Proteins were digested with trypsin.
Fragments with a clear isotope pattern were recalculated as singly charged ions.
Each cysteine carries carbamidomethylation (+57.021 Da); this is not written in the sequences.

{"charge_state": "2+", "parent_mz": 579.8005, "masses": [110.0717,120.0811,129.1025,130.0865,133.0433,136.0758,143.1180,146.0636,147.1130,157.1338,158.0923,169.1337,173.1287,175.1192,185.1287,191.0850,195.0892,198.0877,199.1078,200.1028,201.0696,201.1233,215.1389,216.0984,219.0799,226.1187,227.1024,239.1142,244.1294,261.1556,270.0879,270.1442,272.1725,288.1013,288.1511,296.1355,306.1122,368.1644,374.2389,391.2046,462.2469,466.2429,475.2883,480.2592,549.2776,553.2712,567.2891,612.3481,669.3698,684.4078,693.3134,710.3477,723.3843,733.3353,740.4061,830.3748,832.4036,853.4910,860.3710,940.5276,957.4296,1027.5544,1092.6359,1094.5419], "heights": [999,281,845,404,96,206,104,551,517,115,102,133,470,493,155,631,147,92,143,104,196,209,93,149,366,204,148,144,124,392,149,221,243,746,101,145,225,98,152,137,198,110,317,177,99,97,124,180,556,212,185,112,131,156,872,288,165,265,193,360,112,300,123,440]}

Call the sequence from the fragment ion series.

Precursor m/z = 579.8005, charge = 2+, neutral mass = 1157.586 Da.

y fragments, read from the C-terminus, starting with one water and one proton (19.018):
y1 147.1130: +128.0952 = K
y2 261.1556: +114.0426 = N
y3 374.2389: +113.0833 = L/I
y4 475.2883: +101.0494 = T
y5 612.3481: +137.0598 = H
y6 669.3698: +57.0217 = G
y7 740.4061: +71.0363 = A
y8 853.4910: +113.0849 = L/I
y9 940.5276: +87.0366 = S
y10 1027.5544: +87.0268 = S
Mass difference, last y ion to MH+: 131.04 = M

From a start of one proton (1.007), the b ions read from the N-terminal end:
b2 219.0799: +218.0726 = a gap that may be A + M(+15.99), or M + S (this step gives no order)
b3 306.1122: +87.0323 = S

The match is MSSLAGHTLNK (calculated mass 1157.586 Da). The steps do not tell L from I, so the letters chosen there are not shown by the ladders.

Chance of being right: 99%
Fragment ions:
m/z 110.0717: H immonium
m/z 129.1025: y1-H2O+
m/z 130.0865: y1-NH3+
m/z 147.1130: y1+
m/z 157.1338: internal-LA-CO
m/z 173.1287: internal-SL-CO
m/z 185.1287: internal-LA
m/z 191.0850: a2+
m/z 195.0892: internal-GH
m/z 201.0696: b2-H2O+
m/z 201.1233: internal-SL
m/z 215.1389: internal-TL
m/z 219.0799: b2+
m/z 239.1142: internal-HT
m/z 244.1294: y2-NH3+
m/z 261.1556: y2+
m/z 288.1013: b3-H2O+
m/z 296.1355: internal-GHT
m/z 306.1122: b3+
m/z 374.2389: y3+
m/z 462.2469: y9-NH3++
m/z 466.2429: internal-HTLN
m/z 475.2883: y4+
m/z 612.3481: y5+
m/z 669.3698: y6+
m/z 723.3843: y7-NH3+
m/z 740.4061: y7+
m/z 853.4910: y8+
m/z 940.5276: y9+
m/z 1027.5544: y10+